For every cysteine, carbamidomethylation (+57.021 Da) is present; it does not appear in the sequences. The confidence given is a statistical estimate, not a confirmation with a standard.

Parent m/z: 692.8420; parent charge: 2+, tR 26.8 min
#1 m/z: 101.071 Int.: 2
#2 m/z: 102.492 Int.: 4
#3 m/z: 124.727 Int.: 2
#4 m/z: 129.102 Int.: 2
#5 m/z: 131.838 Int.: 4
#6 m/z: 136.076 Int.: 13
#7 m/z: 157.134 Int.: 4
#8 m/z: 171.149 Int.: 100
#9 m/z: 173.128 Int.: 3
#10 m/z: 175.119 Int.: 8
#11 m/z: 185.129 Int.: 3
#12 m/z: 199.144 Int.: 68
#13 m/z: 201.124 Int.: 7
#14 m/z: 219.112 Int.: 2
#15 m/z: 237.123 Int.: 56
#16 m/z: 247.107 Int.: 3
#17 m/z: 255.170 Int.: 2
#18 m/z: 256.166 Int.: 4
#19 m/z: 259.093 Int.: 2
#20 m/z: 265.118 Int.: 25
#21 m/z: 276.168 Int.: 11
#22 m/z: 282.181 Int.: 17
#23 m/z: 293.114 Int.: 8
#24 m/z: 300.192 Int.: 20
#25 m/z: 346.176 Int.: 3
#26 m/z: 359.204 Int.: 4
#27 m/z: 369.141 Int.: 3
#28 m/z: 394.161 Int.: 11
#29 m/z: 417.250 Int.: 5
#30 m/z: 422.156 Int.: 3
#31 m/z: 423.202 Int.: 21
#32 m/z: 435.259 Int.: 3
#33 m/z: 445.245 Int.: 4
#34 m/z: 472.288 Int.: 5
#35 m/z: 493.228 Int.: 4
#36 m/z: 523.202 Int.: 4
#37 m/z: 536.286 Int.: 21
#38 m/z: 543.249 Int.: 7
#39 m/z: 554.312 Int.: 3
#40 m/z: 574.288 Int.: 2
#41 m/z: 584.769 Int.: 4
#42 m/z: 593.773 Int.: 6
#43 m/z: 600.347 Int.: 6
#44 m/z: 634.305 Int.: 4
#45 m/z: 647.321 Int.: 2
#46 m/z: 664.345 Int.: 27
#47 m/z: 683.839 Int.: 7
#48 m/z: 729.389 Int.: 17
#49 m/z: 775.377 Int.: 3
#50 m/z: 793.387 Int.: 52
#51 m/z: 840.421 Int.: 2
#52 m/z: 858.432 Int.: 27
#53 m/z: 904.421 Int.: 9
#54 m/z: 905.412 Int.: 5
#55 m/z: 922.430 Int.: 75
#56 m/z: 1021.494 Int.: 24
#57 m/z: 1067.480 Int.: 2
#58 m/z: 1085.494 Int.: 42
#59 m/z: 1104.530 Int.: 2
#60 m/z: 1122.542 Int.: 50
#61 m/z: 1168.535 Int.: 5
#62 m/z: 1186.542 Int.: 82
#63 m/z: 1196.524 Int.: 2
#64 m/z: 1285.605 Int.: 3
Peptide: VVTYEEQIM(ox)TR
Assignment confidence: confident, 99%
Modifications: oxidation on M9 | Formula: C59H97N15O21S | Bond coverage: 10 of 10 | Source protein: Dihydrolipoyl dehydrogenase (lpdA, D6AWP2) | Protein positions: 160-170 | Residues whose order the peaks leave open: none
Assigned peaks: 175.119 = y1 | 276.168 = y2 | 423.202 = y3 | 536.286 = y4 | 664.345 = y5 | 793.387 = y6 | 922.430 = y7 | 1085.494 = y8 | 543.249 = y8++ | 1186.542 = y9 | 593.773 = y9++ | 1285.605 = y10 | 199.144 = b2 | 300.192 = b3 | 359.204 = y3-CH4SO | 472.288 = y4-CH4SO | 600.347 = y5-CH4SO | 647.321 = y5-NH3 | 729.389 = y6-CH4SO | 775.377 = y6-H2O | 858.432 = y7-CH4SO | 904.421 = y7-H2O | 905.412 = y7-NH3 | 1021.494 = y8-CH4SO | 1067.480 = y8-H2O | 1122.542 = y9-CH4SO | 1168.535 = y9-H2O | 584.769 = y9-H2O++ | 634.305 = y10-H2O++ | 282.181 = b3-H2O | 445.245 = b4-H2O | 574.288 = b5-H2O | 171.149 = a2 | 683.839 = p-H2O++ | 173.128 = int(VT-CO) | 201.124 = int(VT) | 237.123 = int(TY-CO) | 247.107 = int(TY-H2O) | 259.093 = int(EE) | 265.118 = int(TY) | 293.114 = int(YE) | 394.161 = int(TYE) | 422.156 = int(YEE) | 493.228 = int(VTYE) | 523.202 = int(TYEE) | 101.071 = Q immonium | 136.076 = Y immonium

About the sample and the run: Protease for the digest: trypsin. The peptide ions were fragmented by HCD; the mass spectrometer was Orbitrap Exploris 480.